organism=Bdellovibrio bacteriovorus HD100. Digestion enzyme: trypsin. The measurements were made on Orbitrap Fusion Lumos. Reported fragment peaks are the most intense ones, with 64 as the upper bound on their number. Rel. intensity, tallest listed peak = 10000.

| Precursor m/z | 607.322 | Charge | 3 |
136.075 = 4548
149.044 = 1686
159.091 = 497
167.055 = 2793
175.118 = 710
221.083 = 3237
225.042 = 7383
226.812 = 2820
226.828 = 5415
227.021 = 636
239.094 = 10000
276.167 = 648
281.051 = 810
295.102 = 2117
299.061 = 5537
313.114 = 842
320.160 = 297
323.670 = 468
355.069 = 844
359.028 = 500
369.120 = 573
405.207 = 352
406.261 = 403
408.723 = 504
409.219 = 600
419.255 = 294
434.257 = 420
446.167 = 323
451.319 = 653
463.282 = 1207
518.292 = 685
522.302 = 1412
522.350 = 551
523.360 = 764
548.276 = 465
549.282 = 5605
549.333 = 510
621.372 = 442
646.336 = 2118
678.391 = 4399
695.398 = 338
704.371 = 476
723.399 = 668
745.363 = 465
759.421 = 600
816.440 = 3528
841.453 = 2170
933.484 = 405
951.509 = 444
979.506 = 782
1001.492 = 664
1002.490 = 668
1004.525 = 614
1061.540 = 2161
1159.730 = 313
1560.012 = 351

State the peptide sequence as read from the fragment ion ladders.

For precursor m/z 607.322 and charge 3+: neutral mass 1818.944 Da.

y ladder (C-terminus first), start = water + proton (19.018):
y1 175.118: +156.100 = R
y3 409.219: +234.101 = a mass that would fit A + Y, or F + S, or H + P
y4 522.302: +113.083 = L/I
y5 621.372: +99.070 = V
y6 678.391: +57.019 = G
y7 841.453: +163.062 = Y
y8 1004.525: +163.072 = Y
y9 1061.540: +57.015 = G
Last y ion to MH+: 758.41 = an unresolved gap

b-ion series, N-terminus onward, starting at 1.007 (a proton):
b1 434.257: +433.250 = E with the terminal +304.21
b2 549.282: +115.025 = D
b3 646.336: +97.054 = P
b4 759.421: +113.085 = L/I
b5 816.440: +57.019 = G
b6 979.506: +163.066 = Y

Result: [TMTpro]-EDPLGYYGVL<234.101>R, incomplete where a mass is shown. L stands for leucine or isoleucine, which have the same mass.

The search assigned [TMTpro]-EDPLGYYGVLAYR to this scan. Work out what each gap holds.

234.101: AY, 234.100 by calculation
Calculated mass 1818.948 Da; observed 1818.944 Da.

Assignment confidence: 99%
Fragment ions: 136.075 is immonium Y; 175.118 is y1; 320.160 is internal YGV; 406.261 is a1; 409.219 is y3; 434.257 is b1; 522.302 is y4; 549.282 is b2; 621.372 is y5; 646.336 is b3; 678.391 is y6; 759.421 is b4; 816.440 is b5; 841.453 is y7; 951.509 is a6; 979.506 is b6; 1004.525 is y8; 1061.540 is y9